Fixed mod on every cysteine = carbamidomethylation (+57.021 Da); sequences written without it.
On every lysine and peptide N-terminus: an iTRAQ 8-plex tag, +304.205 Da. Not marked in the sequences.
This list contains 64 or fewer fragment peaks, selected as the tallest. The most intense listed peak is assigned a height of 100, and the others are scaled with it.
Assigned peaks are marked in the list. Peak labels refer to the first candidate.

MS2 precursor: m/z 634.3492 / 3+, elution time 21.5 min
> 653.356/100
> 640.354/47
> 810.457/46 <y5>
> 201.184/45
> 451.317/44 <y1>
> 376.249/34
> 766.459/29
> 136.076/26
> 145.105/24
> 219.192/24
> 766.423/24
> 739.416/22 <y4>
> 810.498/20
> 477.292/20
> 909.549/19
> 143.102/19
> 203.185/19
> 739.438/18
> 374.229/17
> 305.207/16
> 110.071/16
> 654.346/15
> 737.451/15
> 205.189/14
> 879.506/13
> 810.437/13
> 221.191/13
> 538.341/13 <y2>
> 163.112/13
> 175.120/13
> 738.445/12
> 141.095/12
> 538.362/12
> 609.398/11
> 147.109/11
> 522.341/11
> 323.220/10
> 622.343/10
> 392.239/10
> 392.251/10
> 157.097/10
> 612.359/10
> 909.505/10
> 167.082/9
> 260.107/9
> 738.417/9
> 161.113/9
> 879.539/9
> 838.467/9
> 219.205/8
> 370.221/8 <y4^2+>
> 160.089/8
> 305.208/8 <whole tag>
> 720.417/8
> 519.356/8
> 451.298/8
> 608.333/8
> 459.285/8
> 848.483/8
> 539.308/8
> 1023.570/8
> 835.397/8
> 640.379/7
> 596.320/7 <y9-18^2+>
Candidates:
#1 VGCATINAANSSK | 65%
Observed mass: 1900.026 Da

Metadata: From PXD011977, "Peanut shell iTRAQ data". The sample originates from Arachis hypogaea. Experimental condition: run type: fraction series; material: shell; extract: high-pH reversed-phase peptide fraction; itraq channels: mixed treatment conditions. Proteins were cut into peptides with trypsin. The instrument in this experiment was TripleTOF 5600.